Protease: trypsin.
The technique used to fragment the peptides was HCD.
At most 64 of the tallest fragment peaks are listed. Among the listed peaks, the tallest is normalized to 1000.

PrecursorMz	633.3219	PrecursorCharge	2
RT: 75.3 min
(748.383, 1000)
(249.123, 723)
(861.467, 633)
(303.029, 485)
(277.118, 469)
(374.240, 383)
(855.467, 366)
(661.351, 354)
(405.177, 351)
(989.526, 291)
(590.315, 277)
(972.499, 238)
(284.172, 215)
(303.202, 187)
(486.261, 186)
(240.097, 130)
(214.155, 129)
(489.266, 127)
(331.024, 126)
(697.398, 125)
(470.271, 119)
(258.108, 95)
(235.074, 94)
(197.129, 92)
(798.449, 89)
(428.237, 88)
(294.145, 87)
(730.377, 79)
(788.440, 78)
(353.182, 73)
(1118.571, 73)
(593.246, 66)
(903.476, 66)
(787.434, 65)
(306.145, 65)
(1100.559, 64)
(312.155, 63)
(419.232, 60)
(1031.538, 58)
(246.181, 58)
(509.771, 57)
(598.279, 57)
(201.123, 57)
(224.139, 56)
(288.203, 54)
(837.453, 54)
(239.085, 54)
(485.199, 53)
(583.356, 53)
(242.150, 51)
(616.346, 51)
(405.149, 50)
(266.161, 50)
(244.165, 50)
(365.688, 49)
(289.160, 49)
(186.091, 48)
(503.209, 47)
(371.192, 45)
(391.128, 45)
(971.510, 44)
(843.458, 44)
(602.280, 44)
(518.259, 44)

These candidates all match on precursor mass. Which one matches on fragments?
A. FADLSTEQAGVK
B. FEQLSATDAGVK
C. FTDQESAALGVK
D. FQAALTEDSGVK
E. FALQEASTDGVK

The answer is B. Matches among the b and y ions: 4 for A, 13 for B, 4 for C, 3 for D and 3 for E.

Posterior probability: 99%
Ion assignments: 246.181: y2; 303.202: y3; 374.240: y4; 489.266: y5; 590.315: y6; 661.351: y7; 748.383: y8; 861.467: y9; 989.526: y10; 1118.571: y11; 277.118: b2; 405.177: b3; 518.259: b4; 730.377: y8-H2O; 365.688: y8-H2O 2+; 843.458: y9-H2O; 971.510: y10-H2O; 972.499: y10-NH3; 486.261: y10-H2O 2+; 1100.559: y11-H2O; 249.123: a2; 201.123: internal LS; 214.155: internal QL-CO; 240.097: internal EQ-H2O; 242.150: internal QL; 258.108: internal EQ; 353.182: internal EQL-H2O; 371.192: internal EQL